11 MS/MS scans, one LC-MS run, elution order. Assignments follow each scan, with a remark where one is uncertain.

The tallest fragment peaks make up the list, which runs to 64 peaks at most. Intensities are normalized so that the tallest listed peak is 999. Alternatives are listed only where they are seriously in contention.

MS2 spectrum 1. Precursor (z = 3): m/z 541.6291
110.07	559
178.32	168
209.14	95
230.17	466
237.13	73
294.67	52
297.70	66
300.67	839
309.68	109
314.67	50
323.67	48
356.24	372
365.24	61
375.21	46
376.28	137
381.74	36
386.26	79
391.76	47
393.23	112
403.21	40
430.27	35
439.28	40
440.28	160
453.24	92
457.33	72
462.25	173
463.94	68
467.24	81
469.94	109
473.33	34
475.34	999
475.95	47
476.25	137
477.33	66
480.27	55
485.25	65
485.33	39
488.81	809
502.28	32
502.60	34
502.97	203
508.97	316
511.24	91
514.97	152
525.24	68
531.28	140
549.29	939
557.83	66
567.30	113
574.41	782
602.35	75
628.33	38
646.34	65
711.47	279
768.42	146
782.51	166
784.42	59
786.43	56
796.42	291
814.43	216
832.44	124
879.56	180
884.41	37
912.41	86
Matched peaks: 475.34 -> y2; 574.41 -> y3; 711.47 -> y4; 356.24 -> y4++; 782.51 -> y5; 391.76 -> y5++; 879.56 -> y6; 440.28 -> y6++; 488.81 -> y7++; 393.23 -> b1; 480.27 -> b2; 912.41 -> b6; 525.24 -> b7++; 457.33 -> y2-H2O; 462.25 -> b2-H2O; 549.29 -> b3-H3PO4; 646.34 -> b4-H3PO4; 814.43 -> b6-H3PO4; 476.25 -> b7-H3PO4++; 365.24 -> a1; 884.41 -> a6; 508.97 -> parent-H3PO4+++; 209.14 -> int. HV-CO; 237.13 -> int. HV; 403.21 -> int. PPAH; 502.28 -> int. PPAHV; 110.07 -> imm. H; 230.17 -> cleaved tag
Putative peptide: (tmt)-YSS(ph)PPAHVK(tmt)V [0.95]
Formula: C66[13C]8H118N15[15N]2O21P
Monoisotopic mass: 1621.8635 Da
Precursor error: +1.2 ppm
Intensity explained: 65%
Source protein: Titin (Ttn, A2ASS6)
Location: 33931-33940

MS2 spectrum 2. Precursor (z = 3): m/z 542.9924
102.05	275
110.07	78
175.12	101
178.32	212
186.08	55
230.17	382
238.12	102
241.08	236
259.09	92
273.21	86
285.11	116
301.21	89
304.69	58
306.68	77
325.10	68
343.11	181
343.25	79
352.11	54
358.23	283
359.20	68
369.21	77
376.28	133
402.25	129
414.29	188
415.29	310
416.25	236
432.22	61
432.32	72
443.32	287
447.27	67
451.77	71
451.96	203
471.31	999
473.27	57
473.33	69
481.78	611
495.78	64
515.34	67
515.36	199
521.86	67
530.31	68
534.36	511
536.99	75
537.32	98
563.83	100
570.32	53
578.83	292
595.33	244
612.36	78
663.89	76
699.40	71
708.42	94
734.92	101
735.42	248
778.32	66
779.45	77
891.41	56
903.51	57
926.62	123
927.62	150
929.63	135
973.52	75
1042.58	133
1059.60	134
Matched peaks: 175.12 -> y1; 359.20 -> y3; 612.36 -> y5; 306.68 -> y5++; 447.27 -> y8++; 481.78 -> y9++; 1059.60 -> y10; 530.31 -> y10++; 578.83 -> y11++; 663.89 -> y13++; 301.21 -> b1; 358.23 -> b2; 471.31 -> b3; 595.33 -> y5-NH3; 708.42 -> y6-NH3; 779.45 -> y7-NH3; 473.27 -> y9-NH3++; 1042.58 -> y10-NH3; 570.32 -> y11-NH3++; 273.21 -> a1; 443.32 -> a3; 536.99 -> parent-H2O+++; 537.32 -> parent-NH3+++; 238.12 -> int. S(-h2o)PA; 432.22 -> int. PPS(-h2o)PA; 230.17 -> cleaved tag
Putative peptide: (tmt)-AGLPPS(-h2o)PALPRPSR [0.90]
Formula: C71[13C]4H124N21[15N]O18
Monoisotopic mass: 1625.9568 Da
Precursor error: -0.9 ppm
Intensity explained: 48%
Source protein: Synaptopodin (Synpo, Q8CC35)
Location: 849-862

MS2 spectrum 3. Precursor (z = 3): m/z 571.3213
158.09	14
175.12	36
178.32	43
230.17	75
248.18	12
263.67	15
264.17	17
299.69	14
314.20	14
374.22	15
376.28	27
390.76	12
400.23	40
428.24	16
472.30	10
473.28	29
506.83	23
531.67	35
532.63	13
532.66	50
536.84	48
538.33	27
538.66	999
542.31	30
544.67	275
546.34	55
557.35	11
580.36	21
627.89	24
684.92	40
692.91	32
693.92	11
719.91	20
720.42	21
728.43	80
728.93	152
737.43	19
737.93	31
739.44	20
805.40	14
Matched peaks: 175.12 -> y1; 536.84 -> y7++; 374.22 -> b2; 473.28 -> b3; 158.09 -> y1-NH3; 542.31 -> b4-H3PO4; 506.83 -> b6-H3PO4++; 627.89 -> b8-H3PO4++; 684.92 -> b9-H3PO4++; 720.42 -> b10-H3PO4++; 538.66 -> parent-H3PO4+++; 230.17 -> cleaved tag
Putative peptide: (tmt)-GSVS(ph)LK(tmt)ELNAR [0.90]
Formula: C65[13C]8H129N18[15N]2O24P
Monoisotopic mass: 1710.9435 Da
Precursor error: -0.9 ppm
Intensity explained: 56%
Source protein: Small COPII coat GTPase SAR1B (Sar1b, Q9CQC9)
Location: 161-171

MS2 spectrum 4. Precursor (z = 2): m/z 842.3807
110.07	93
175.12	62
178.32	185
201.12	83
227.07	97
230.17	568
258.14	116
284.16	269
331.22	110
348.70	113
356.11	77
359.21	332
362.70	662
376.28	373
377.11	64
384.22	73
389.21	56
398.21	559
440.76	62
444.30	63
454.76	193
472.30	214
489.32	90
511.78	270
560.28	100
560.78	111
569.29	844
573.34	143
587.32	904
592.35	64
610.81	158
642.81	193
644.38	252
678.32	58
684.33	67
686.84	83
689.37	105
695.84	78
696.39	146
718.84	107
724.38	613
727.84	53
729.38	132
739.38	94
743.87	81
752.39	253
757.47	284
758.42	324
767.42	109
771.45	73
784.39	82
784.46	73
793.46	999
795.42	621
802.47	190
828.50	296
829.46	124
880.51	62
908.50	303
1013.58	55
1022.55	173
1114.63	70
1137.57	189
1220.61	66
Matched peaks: 359.21 -> b1; 472.30 -> b2; 587.32 -> b3; 724.38 -> b4; 795.42 -> b5; 908.50 -> b6; 454.76 -> b6++; 1022.55 -> b7; 511.78 -> b7++; 1137.57 -> b8; 569.29 -> b8++; 642.81 -> b9++; 201.12 -> y2-H2O; 560.28 -> b8-H2O++; 560.78 -> b8-NH3++; 1220.61 -> b9-CH4SO; 684.33 -> b10-H3PO4++; 727.84 -> b11-H3PO4++; 331.22 -> a1; 444.30 -> a2; 696.39 -> a4; 767.42 -> a5; 880.51 -> a6; 377.11 -> int. NDM(ox); 110.07 -> imm. H; 230.17 -> cleaved tag
Putative peptide: (tmt)-ELDHALNDM(ox)T(ph)SI [0.85] / (tmt)-ELDHALNDM(ox)TS(ph)I [0.15]
These differ only in where the modification sits.
Formula: C64[13C]4H112N16[15N]O28PS
Monoisotopic mass: 1682.7426 Da
Precursor error: +2.5 ppm
Intensity explained: 48%

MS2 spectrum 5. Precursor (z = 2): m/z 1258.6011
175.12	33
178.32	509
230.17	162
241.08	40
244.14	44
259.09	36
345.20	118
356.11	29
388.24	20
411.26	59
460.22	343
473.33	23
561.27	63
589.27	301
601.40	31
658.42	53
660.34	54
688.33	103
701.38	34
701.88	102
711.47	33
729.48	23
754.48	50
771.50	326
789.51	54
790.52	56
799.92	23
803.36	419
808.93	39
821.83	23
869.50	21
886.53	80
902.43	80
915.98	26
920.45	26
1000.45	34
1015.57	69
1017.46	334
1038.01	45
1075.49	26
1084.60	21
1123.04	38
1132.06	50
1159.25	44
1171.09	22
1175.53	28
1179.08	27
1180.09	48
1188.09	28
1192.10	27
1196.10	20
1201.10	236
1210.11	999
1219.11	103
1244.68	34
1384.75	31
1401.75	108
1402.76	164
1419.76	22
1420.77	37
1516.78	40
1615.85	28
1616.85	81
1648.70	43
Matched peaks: 175.12 -> y1; 345.20 -> b1; 460.22 -> b2; 589.27 -> b3; 688.33 -> b4; 803.36 -> b5; 902.43 -> b6; 1017.46 -> b7; 1175.53 -> b9; 244.14 -> y2-H3PO4; 601.40 -> y3-H3PO4; 658.42 -> y4-H3PO4; 771.50 -> y5-H3PO4; 886.53 -> y6-H3PO4; 1015.57 -> y7-H3PO4; 1401.75 -> y11-H3PO4; 701.38 -> y11-H3PO4++; 1516.78 -> y12-H3PO4; 1615.85 -> y13-H3PO4; 561.27 -> a3; 660.34 -> a4; 241.08 -> int. EE-H2O; 259.09 -> int. EE; 230.17 -> cleaved tag; 1402.76 -> y11-H3PO4 isotope
Putative peptide: (tmt)-DDEVDVDGTVEEDLGK(tmt)S(ph)R [0.99]
Formula: C95[13C]8H169N24[15N]2O44P
Monoisotopic mass: 2515.1733 Da
Precursor error: +5.7 ppm
Intensity explained: 50%
Source protein: Endoplasmin (Hsp90b1, P08113)
Location: 22-39

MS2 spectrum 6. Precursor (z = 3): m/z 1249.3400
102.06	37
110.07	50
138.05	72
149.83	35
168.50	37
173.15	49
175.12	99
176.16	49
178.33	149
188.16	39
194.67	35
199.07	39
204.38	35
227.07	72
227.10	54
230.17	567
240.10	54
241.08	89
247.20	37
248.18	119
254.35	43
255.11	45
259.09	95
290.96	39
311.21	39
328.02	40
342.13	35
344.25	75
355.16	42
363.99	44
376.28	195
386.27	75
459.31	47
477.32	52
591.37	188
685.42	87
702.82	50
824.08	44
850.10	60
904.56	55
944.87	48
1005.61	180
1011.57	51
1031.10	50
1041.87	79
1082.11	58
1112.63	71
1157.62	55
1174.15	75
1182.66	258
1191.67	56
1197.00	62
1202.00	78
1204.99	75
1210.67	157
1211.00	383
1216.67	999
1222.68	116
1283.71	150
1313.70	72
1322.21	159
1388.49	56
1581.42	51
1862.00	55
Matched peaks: 376.28 -> y1; 477.32 -> y2; 591.37 -> y3; 904.56 -> y6; 1005.61 -> y7; 1112.63 -> y17++; 386.27 -> b1; 685.42 -> b4; 1283.71 -> b9; 459.31 -> y2-H2O; 1182.66 -> y19-H3PO4++; 102.06 -> imm. E; 110.07 -> imm. H; 230.17 -> cleaved tag
Putative peptide: (tmt)-RVAEQELLDAS(ph)ERVQLLHTQNTSLINTK(tmt) via the M+1 peak [0.60] / (tmt)-RVAEQELLDASERVQLLHT(ph)QNTSLINTK(tmt) via the M+1 peak [0.20] / (tmt)-RVAEQELLDAS(ph)ERVQLLHTQN(deam)TSLINTK(tmt) [0.05]
Source protein: Myosin-4 (Myh4, Q5SX39)
Location: 1704-1731

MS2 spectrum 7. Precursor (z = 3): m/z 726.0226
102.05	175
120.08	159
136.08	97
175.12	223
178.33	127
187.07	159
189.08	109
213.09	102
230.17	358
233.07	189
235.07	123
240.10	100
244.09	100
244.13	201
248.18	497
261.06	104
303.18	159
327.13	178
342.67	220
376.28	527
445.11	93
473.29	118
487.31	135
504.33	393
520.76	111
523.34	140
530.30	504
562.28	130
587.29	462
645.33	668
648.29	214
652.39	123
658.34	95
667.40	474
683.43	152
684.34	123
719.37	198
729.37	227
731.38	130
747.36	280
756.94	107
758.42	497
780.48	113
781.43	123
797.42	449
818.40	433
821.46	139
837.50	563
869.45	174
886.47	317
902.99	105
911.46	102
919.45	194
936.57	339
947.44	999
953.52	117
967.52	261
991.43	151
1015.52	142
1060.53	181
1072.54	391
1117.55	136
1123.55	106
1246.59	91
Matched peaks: 175.12 -> y1; 303.18 -> y2; 530.30 -> y4; 645.33 -> y5; 758.42 -> y6; 886.47 -> y7; 1015.52 -> y8; 1072.54 -> y9; 991.43 -> b7; 869.45 -> y7-NH3; 102.05 -> imm. E; 230.17 -> cleaved tag
Putative peptide: (tmt)-HADTVAELGEQIDNLQR + a calcium ion in place of two protons (+37.947 Da) (site open) [0.90]
Source protein: Myosin, heavy polypeptide 13, skeletal muscle (Myh13, B1AR69)
Location: 1200-1216

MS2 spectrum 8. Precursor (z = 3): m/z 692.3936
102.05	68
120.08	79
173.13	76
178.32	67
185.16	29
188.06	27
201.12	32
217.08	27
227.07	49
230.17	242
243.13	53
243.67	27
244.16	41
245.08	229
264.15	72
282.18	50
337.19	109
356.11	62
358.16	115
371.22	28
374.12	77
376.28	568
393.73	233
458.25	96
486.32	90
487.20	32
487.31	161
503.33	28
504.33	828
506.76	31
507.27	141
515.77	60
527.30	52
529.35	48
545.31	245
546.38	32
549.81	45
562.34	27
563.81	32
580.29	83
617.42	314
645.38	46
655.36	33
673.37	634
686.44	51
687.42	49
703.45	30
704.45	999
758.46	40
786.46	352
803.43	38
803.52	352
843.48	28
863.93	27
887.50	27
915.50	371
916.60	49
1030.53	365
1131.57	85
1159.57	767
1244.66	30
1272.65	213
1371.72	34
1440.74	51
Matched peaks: 376.28 -> y1; 504.33 -> y2; 617.42 -> y3; 704.45 -> y4; 803.52 -> y5; 916.60 -> y6; 545.31 -> b2; 673.37 -> b3; 337.19 -> b3++; 786.46 -> b4; 393.73 -> b4++; 915.50 -> b5; 458.25 -> b5++; 1030.53 -> b6; 515.77 -> b6++; 1159.57 -> b7; 580.29 -> b7++; 1272.65 -> b8; 1371.72 -> b9; 486.32 -> y2-H2O; 487.31 -> y2-NH3; 244.16 -> y2-NH3++; 686.44 -> y4-H2O; 687.42 -> y4-NH3; 527.30 -> b2-H2O; 264.15 -> b2-H2O++; 655.36 -> b3-H2O; 506.76 -> b6-H2O++; 1440.74 -> b10-H2O; 645.38 -> a3; 758.46 -> a4; 887.50 -> a5; 1131.57 -> a7; 1244.66 -> a8; 173.13 -> int. SL-CO; 201.12 -> int. SL; 217.08 -> int. ED-CO; 227.07 -> int. ED-H2O; 243.13 -> int. LE; 245.08 -> int. ED; 356.11 -> int. EDE-H2O; 358.16 -> int. LED; 374.12 -> int. EDE; 487.20 -> int. LEDE; 102.05 -> imm. E; 230.17 -> cleaved tag
Putative peptide: (tmt)-SK(succ)QLEDELVSLQK(tmt) [0.90]
Formula: C85[13C]8H157N19[15N]2O31
Monoisotopic mass: 2074.1563 Da
Precursor error: +1.3 ppm
Intensity explained: 92%
Source protein: Tropomyosin alpha-1 chain (Tpm1, P58771)
Location: 36-48

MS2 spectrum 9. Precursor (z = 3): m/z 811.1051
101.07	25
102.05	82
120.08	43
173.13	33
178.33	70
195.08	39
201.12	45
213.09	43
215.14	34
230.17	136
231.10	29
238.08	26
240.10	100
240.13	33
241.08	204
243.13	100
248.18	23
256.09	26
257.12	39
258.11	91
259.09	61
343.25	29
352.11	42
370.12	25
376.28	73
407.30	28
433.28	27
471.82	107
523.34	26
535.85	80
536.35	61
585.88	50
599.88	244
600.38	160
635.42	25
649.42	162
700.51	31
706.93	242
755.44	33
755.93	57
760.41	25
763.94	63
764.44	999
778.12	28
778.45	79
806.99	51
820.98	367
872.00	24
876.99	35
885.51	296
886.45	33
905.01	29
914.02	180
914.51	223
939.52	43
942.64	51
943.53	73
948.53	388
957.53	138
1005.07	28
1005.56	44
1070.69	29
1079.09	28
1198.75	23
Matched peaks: 343.25 -> b1; 700.51 -> b2; 407.30 -> b3++; 942.64 -> b4; 471.82 -> b4++; 1070.69 -> b5; 535.85 -> b5++; 1198.75 -> b6; 599.88 -> b6++; 649.42 -> b7++; 706.93 -> b8++; 764.44 -> b9++; 820.98 -> b10++; 885.51 -> b11++; 914.02 -> b12++; 957.53 -> b13++; 258.11 -> y2-H2O; 259.09 -> y2-NH3; 755.44 -> b9-H2O++; 755.93 -> b9-NH3++; 876.99 -> b11-NH3++; 905.01 -> b12-H2O++; 948.53 -> b13-H2O++; 1005.07 -> b14-H2O++; 1005.56 -> b14-NH3++; 173.13 -> int. SL-CO; 201.12 -> int. SL; 215.14 -> int. LE-CO; 243.13 -> int. LE; 257.12 -> int. QQ; 101.07 -> imm. Q; 102.05 -> imm. E; 230.17 -> cleaved tag; 914.51 -> b12++ isotope
Putative peptide: (tmt)-IK(tmt)LEQQVDDLEGSLEQE [0.99]
Formula: C99[13C]8H177N23[15N]2O38
Monoisotopic mass: 2430.2895 Da
Precursor error: +1.6 ppm
Intensity explained: 74%

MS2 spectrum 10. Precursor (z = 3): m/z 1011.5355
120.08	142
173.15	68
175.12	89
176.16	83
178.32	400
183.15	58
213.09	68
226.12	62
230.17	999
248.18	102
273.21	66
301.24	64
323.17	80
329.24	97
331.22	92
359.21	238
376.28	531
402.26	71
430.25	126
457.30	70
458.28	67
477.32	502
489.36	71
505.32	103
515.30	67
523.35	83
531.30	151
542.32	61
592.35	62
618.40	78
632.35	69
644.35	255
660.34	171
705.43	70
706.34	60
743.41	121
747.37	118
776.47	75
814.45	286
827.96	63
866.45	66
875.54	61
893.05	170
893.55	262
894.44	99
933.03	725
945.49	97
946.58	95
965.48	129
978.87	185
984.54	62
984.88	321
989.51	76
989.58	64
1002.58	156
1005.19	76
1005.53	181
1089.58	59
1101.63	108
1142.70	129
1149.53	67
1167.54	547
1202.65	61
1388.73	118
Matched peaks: 376.28 -> y1; 477.32 -> y2; 592.35 -> y3; 705.43 -> y4; 776.47 -> y5; 875.54 -> y6; 946.58 -> y7; 1142.70 -> y9; 827.96 -> y12++; 933.03 -> y14++; 359.21 -> b1; 430.25 -> b2; 531.30 -> b3; 660.34 -> b4; 747.37 -> b5; 894.44 -> b6; 965.48 -> b7; 1167.54 -> b9; 1149.53 -> b9-H2O; 331.22 -> a1; 402.26 -> a2; 632.35 -> a4; 866.45 -> a6; 1005.19 -> parent-H2O+++; 1005.53 -> parent-NH3+++; 213.09 -> int. DP; 120.08 -> imm. F; 230.17 -> cleaved tag
Putative peptide: (tmt)-EATESFASDPILY(ph)RPVAVALDTK(tmt) via the M+1 peak [0.99]
Formula: C128[13C]8H218N29[15N]2O44P
Monoisotopic mass: 3030.5721 Da
Intensity explained: 57%
Source protein: Pyruvate kinase PKM (Pkm, P52480)
Location: 93-115

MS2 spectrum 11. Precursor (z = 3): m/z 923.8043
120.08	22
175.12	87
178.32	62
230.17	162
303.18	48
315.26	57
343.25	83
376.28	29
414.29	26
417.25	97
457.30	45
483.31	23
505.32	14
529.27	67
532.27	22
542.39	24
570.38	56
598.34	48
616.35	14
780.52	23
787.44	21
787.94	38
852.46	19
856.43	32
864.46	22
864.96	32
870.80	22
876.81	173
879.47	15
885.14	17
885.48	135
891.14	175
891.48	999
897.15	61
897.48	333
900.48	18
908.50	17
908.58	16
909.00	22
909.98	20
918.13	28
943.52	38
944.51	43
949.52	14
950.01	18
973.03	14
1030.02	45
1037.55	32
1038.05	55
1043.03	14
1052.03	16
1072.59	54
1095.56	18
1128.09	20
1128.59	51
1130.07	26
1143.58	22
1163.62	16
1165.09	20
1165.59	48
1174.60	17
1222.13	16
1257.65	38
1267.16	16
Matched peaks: 175.12 -> y1; 417.25 -> y3; 532.27 -> y4; 943.52 -> y8; 787.44 -> y12++; 908.50 -> y14++; 973.03 -> y15++; 1037.55 -> y16++; 343.25 -> b1; 414.29 -> b2; 856.43 -> b11++; 1165.09 -> y19-H3PO4++; 483.31 -> b3-H3PO4; 598.34 -> b4-H3PO4; 864.96 -> b12-H3PO4++; 900.48 -> b13-H3PO4++; 950.01 -> b14-H3PO4++; 1128.09 -> b17-H3PO4++; 315.26 -> a1; 891.14 -> parent-H3PO4+++; 918.13 -> parent-NH3+++; 230.17 -> cleaved tag; 787.94 -> y12++ isotope; 909.00 -> y14++ isotope; 1038.05 -> y16++ isotope; 1128.59 -> b17-H3PO4++ isotope; 1165.59 -> y19-H3PO4++ isotope
Putative peptide: (tmt)-IAS(ph)DEEIQ(deam)GTK(tmt)DAVIQDLER [0.45] / (tmt)-IAS(ph)DEEIQGTK(tmt)DAVIQ(deam)DLER [0.45]

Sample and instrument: The sample was obtained from Mus musculus. Digested with trypsin. Run on Orbitrap Fusion Lumos.